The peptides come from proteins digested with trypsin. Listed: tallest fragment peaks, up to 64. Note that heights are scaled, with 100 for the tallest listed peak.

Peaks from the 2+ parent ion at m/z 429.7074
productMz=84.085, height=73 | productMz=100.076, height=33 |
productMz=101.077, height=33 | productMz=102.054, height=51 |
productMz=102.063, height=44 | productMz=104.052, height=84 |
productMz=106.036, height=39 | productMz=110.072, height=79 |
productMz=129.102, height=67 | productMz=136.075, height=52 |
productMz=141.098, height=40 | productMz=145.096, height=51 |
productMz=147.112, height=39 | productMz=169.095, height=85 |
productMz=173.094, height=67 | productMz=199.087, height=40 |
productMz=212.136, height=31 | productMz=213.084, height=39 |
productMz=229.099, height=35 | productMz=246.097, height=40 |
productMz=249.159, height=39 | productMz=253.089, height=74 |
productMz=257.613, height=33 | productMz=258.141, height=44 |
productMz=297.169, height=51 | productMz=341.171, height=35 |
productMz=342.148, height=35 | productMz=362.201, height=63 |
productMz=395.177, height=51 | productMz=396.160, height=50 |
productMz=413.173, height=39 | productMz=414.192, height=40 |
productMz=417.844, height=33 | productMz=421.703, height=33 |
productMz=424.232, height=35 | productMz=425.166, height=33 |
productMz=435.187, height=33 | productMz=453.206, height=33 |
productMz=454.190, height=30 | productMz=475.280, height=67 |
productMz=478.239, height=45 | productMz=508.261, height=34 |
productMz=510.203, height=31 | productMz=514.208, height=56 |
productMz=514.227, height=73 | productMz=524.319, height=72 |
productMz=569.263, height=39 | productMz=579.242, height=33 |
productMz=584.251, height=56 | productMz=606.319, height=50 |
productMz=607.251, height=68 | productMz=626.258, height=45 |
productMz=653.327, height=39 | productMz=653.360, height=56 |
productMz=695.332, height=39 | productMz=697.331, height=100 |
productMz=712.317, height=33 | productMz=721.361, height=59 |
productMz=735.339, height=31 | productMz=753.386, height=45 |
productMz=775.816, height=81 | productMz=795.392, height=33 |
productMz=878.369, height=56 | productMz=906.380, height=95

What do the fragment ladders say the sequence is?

For the precursor at m/z 429.7074 in charge state 2+, the neutral mass is 857.400 Da.

With water plus a proton (19.018) as the starting point, the y ladder from the C-terminus reads:
y1 147.112: +128.094 = K
y? 606.319: +459.207 = an unassigned stretch
y? 721.361: +115.042 = D
Remainder from the last y ion to MH+: 137.05 = H

Take a proton (1.007) as the start and read the b series from the N-terminus:
b2 253.089: +252.082 = possibly D + H
b4 453.206: +200.117 = possibly L/I + S, or T + V
b5 584.251: +131.045 = M
b6 712.317: +128.066 = Q
Delta (MH+ - H2O - last b): 128.08 = K

Sequence with mass gaps: HD<gap 200.117>MQK.

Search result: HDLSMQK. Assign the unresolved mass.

Gap 200.117 -> LS (200.116)
The peptide's calculated mass is 857.407 Da.

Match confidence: highly likely, 95%
Fragment matches: 104.052 -> imm. M | 110.072 -> imm. H | 129.102 -> y1-H2O | 147.112 -> y1 | 253.089 -> b2 | 258.141 -> y2-NH3 | 453.206 -> b4 | 584.251 -> b5 | 606.319 -> y5 | 712.317 -> b6 | 721.361 -> y6